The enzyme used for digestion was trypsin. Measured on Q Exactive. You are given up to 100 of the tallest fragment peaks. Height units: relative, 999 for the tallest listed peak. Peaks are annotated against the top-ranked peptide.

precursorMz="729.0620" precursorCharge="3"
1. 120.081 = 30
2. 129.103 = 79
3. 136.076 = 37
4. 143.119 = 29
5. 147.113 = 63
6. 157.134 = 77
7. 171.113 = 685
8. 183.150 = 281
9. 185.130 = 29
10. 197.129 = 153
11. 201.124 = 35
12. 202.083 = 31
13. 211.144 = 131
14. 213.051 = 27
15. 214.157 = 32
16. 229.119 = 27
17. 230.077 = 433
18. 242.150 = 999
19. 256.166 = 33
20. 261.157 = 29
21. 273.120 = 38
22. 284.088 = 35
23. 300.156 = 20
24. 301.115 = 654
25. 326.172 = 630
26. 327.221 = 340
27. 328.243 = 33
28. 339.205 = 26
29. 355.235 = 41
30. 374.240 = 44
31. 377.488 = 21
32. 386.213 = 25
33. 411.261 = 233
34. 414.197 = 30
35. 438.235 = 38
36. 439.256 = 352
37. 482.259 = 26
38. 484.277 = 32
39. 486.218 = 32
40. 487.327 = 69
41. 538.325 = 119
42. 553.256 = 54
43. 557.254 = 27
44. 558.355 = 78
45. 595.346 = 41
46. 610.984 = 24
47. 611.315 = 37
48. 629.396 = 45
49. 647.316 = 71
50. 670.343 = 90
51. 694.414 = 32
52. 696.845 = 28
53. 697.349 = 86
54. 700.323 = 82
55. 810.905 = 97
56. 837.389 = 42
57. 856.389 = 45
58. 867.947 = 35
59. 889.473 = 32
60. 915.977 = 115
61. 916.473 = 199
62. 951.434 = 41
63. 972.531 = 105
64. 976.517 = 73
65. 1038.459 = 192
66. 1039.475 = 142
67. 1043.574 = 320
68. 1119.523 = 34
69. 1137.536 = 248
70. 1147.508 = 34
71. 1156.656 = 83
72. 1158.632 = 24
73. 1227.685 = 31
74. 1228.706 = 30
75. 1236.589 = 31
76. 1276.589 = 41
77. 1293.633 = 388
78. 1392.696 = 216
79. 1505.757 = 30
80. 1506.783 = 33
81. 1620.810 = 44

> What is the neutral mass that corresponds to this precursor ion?
Evaluating 3 × (m/z − 1.00728) gives 2184.164 Da.

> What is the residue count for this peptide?
Length: 20 residues.

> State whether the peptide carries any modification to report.
Modifications to report: none.

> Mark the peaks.
147.113 = y1 +K | 438.235 = y3 +YQ | 553.256 = y4 +D | 700.323 = y5 +F | 837.389 = y6 +H | 951.434 = y7 +N | 1038.459 = y8 +S | 1137.536 = y9 +V | 1236.589 = y10 +V | 1293.633 = y11 +G | 647.316 = y11++ | 1392.696 = y12 +V | 696.845 = y12++ | 1620.810 = y14 +DI | 810.905 = y14++ | 915.977 = y16++ +PI | 171.113 = b2 +IG | 242.150 = b3 +A | 355.235 = b4 +L | 129.103 = y1-H2O | 1119.523 = y9-H2O | 1276.589 = y11-NH3 | 143.119 = a2 | 214.157 = a3 | 157.134 = AL-CO internal | 183.150 = LP-CO internal | 185.130 = AL internal | 201.124 = ID-CO internal | 202.083 = SN internal | 211.144 = LP internal | 229.119 = ID internal | 256.166 = VGV internal | 326.172 = PID internal | 339.205 = GALP internal | 439.256 = LPID internal | 538.325 = PIDIV internal | 595.346 = PIDIVG internal | 120.081 = immonium F | 136.076 = immonium Y | 916.473 = y16++ 13C

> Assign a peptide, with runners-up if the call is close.
  IGALPIDIVGVVSNHFDYQK [99%]
Probable co-eluting peptide: NDAIADEVAALLNK, 2+, precursor 728.89. Ions: 230.077 = b2 | 261.157 = y2 | 301.115 = b3 | 374.240 = y3 | 414.197 = b4 | 487.327 = y4 | 629.396 = y6 | 1043.574 = y10 | 1156.656 = y11